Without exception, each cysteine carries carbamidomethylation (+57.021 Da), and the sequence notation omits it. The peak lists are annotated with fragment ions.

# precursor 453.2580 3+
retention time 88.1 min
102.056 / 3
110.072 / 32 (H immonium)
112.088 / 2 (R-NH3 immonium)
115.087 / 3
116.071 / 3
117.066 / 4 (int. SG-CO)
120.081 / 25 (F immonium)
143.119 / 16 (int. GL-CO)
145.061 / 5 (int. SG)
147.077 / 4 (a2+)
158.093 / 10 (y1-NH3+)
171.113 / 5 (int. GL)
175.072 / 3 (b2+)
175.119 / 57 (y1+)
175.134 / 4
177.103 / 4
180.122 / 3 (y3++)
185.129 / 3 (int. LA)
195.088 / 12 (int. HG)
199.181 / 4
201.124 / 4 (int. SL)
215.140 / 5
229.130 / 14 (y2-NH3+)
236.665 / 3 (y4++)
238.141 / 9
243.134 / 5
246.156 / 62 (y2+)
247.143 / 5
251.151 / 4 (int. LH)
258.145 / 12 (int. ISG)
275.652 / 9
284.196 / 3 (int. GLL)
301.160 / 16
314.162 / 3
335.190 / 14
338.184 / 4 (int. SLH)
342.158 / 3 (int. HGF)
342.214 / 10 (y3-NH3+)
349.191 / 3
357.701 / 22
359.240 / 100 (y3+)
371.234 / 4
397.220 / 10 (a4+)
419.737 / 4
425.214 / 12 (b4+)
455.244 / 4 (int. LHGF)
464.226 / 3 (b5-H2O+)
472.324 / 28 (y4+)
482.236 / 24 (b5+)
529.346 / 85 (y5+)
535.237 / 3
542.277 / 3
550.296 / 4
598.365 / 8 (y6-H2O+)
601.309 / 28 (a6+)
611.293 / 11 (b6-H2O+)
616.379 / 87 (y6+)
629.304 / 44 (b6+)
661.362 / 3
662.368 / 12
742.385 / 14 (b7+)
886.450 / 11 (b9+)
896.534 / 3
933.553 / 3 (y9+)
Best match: SSLHGFISGLLAR, 99%
Modifications: none
Monoisotopic mass: 1356.7514 Da
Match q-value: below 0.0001
Protein: Regulatory protein, IclR (Pden_3248, A1B735)
Residues whose order the peaks leave open: L3-H4

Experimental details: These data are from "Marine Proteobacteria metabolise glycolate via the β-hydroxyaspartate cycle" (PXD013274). Sample source (organism): Paracoccus denitrificans PD1222. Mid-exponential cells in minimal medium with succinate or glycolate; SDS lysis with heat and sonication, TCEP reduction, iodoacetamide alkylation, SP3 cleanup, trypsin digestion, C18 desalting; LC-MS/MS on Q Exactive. Sample conditions: strain: PD1222; material: cells; time: mid-exponential phase; extract: SDS lysate, tryptic peptides (SP3). Digestion protease: trypsin. Spectra were acquired on Q Exactive.